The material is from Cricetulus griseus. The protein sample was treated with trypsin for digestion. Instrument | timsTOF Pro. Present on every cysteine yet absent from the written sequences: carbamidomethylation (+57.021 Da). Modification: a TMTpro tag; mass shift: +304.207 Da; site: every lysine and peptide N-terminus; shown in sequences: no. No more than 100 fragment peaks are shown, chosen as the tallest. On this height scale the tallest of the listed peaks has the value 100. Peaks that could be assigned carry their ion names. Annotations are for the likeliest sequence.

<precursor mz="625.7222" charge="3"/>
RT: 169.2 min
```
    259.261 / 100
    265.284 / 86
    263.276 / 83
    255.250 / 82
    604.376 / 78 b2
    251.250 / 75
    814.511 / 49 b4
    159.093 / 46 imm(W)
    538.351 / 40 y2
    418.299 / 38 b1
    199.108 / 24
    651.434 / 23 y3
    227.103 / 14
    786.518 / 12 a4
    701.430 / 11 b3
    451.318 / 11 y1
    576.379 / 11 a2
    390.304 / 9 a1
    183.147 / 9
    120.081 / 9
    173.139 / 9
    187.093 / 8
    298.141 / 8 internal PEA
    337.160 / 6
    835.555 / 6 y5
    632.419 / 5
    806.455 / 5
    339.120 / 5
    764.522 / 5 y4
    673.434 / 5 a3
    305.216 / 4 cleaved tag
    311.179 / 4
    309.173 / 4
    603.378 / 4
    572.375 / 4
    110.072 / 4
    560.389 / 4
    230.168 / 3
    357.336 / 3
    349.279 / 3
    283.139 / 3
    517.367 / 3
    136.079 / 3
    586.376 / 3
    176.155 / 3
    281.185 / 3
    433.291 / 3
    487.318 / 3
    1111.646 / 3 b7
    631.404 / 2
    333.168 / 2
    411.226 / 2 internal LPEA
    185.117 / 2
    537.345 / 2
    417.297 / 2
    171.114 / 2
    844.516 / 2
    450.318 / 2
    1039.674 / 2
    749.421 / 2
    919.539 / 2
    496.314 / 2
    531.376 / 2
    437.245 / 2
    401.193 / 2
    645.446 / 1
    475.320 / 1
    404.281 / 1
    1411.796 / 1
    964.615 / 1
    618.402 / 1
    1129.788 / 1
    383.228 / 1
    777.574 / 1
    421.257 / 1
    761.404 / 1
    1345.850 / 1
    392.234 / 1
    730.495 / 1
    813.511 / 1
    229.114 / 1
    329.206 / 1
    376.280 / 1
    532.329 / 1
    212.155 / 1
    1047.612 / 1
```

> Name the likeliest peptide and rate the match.
LWPLPEALLSK
Probability: 99%

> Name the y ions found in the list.
y1, y2, y3, y4 and y5.

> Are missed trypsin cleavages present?
Missed cleavages: none.

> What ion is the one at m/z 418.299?
The ion b1 accounts for m/z 418.299: the first residue (L), charge 1+.

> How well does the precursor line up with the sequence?
m/z calculated: 625.7248. Resulting error: -4.2 ppm.